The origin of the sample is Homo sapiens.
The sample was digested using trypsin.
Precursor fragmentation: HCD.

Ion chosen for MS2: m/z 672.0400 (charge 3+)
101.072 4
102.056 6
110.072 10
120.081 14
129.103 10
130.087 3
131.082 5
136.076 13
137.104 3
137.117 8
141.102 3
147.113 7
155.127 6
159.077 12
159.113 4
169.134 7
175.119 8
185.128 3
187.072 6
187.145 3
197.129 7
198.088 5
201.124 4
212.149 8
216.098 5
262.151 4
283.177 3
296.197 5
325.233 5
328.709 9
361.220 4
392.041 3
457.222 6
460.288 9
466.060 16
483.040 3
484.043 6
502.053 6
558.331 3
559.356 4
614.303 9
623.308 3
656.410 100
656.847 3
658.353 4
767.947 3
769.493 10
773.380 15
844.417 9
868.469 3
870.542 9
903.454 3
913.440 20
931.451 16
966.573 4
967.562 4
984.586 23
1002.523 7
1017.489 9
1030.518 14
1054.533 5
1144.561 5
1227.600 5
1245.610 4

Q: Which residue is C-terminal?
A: R, arginine.

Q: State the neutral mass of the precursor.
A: In daltons, 2013.098, from (m/z − 1.00728) × 3.

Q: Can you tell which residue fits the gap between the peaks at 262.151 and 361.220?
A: Observed 99.069, residue mass 99.068, matched to valine (V).

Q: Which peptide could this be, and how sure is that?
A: ERTLSADASVNTLPVVVSR, 99%

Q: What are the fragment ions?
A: 102.056 -> a1 | 131.082 -> internal SA-CO | 159.077 -> internal SA | 169.134 -> internal PV-CO | 175.119 -> y1 | 187.072 -> internal AD | 197.129 -> internal PV | 198.088 -> internal NT-H2O | 201.124 -> internal LS | 216.098 -> internal NT | 262.151 -> y2 | 296.197 -> internal PVV | 328.709 -> y6++ | 361.220 -> y3 | 457.222 -> b9-H2O++ | 460.288 -> y4 | 559.356 -> y5 | 614.303 -> b12-H2O++ | 623.308 -> b12++ | 656.410 -> y6 | 658.353 -> b6 | 769.493 -> y7 | 773.380 -> b7 | 844.417 -> b8 | 868.469 -> b17-NH3++ | 870.542 -> y8 | 903.454 -> a9 | 913.440 -> b9-H2O | 931.451 -> b9 | 966.573 -> y9-H2O | 967.562 -> y9-NH3 | 984.586 -> y9 | 1002.523 -> a10 | 1030.518 -> b10 | 1144.561 -> b11 | 1227.600 -> b12-H2O | 1245.610 -> b12

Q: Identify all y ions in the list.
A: y1, y2, y3, y4, y5, y6, y7, y8 and y9.

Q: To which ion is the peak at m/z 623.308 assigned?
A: The signal at m/z 623.308 corresponds to b12++, namely the first 12 residues (ERTLSADASVNT), charge 2+.

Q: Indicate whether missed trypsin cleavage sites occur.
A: 1 missed: after R2.

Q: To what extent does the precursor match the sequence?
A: Calculation gives m/z 672.0358, hence an error of +6.3 ppm.